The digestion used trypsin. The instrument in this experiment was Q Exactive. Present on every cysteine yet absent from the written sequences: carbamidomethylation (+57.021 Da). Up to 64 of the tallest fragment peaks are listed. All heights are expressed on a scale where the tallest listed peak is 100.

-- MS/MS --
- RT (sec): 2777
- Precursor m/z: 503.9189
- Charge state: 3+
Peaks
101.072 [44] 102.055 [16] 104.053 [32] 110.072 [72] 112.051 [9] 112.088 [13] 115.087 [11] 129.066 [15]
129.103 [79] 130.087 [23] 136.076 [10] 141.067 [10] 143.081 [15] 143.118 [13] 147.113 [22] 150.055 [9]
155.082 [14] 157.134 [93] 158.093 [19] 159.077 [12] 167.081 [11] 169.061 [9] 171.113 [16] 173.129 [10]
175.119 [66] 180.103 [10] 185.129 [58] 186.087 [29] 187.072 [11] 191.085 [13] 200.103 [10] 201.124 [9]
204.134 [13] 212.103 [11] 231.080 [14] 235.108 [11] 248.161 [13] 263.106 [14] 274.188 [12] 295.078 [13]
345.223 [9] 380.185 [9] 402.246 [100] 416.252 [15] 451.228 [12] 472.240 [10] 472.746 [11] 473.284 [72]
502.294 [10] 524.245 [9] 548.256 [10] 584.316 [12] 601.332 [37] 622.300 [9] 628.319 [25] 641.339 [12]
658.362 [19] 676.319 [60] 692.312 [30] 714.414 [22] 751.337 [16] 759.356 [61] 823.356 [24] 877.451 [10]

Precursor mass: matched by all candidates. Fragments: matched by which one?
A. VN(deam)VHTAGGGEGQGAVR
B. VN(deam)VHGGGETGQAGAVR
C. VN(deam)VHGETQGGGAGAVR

It's B: VN(deam)VHGGGETGQAGAVR. Matched b and y ions per candidate: 5 for A, 9 for B and 6 for C.

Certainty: very likely, 95%
Peak annotations:
* 175.119 = y1
* 274.188 = y2
* 345.223 = y3
* 402.246 = y4
* 473.284 = y5
* 658.362 = y7
* 451.228 = b4
* 622.300 = b7
* 751.337 = b8
* 158.093 = y1-NH3
* 584.316 = y6-NH3
* 641.339 = y7-NH3
* 200.103 = AGA internal
* 101.072 = Q immonium
* 102.055 = E immonium
* 110.072 = H immonium
* 112.088 = R-NH3 immonium